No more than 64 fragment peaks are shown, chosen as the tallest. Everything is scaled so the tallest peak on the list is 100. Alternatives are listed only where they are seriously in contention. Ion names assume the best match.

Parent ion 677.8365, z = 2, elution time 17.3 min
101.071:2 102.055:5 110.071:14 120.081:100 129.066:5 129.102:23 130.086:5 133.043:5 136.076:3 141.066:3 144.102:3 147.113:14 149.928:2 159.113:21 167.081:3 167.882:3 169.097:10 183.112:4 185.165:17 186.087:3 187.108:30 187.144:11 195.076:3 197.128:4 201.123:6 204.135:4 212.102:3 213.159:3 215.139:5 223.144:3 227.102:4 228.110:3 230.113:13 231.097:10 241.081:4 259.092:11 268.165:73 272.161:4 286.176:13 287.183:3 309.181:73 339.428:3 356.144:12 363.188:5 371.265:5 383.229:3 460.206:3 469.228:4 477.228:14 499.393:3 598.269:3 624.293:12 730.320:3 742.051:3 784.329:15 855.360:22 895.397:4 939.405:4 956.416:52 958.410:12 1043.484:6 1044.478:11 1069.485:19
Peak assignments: 147.113 (y1+) | 363.188 (y3+) | 477.228 (y4+) | 624.293 (y5+) | 784.329 (y6+) | 855.360 (y7+) | 956.416 (y8+) | 1069.485 (y9+) | 187.108 (b2+) | 286.176 (b3+) | 129.102 (y1-H2O+) | 130.086 (y1-NH3+) | 460.206 (y4-NH3+) | 169.097 (b2-H2O+) | 268.165 (b3-H2O+) | 159.113 (a2+) | 185.165 (internal VI-CO) | 187.144 (internal IT-CO) | 197.128 (internal IT-H2O) | 213.159 (internal VI) | 215.139 (internal IT) | 102.055 (immonium E) | 120.081 (immonium F) | 133.043 (immonium C(cam))
What it could be:
1) VSVITAC(cam)FNSEK - very high
Modifications: carbamidomethylation on C7
Calculated mass: 1353.6599 Da
Precursor mass error: -1.0 ppm
Share of listed intensity explained: 64%
Backbone bonds with an ion: 9 of 11
Observed mass: 1353.658 Da
Residues the ladder does not order: V1-S2, S10-E11

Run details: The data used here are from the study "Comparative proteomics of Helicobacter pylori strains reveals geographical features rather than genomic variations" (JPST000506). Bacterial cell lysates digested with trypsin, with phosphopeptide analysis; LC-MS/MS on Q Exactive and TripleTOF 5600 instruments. Experimental condition: organism: Helicobacter pylori. The sample was digested using trypsin.